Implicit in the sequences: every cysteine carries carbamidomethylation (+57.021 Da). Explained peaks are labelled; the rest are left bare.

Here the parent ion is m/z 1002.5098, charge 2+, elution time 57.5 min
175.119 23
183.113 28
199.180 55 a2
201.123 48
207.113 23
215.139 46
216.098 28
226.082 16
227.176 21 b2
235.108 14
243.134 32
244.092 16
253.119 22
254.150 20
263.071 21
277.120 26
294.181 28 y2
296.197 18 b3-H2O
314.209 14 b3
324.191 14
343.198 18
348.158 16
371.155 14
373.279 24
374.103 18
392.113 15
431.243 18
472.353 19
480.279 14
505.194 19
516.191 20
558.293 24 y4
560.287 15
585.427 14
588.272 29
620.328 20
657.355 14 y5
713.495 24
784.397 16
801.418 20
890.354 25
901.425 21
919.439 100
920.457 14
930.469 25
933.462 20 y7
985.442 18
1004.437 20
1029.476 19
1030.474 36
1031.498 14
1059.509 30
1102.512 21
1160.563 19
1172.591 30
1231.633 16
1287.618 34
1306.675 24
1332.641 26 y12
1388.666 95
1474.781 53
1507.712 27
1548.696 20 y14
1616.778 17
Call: IISAASEGGAN[Deamidated]VFEVTYFK (0.70)
Measured neutral mass: 2003.005 Da

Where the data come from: The protease here was trypsin. The data come from Orbitrap Fusion Lumos.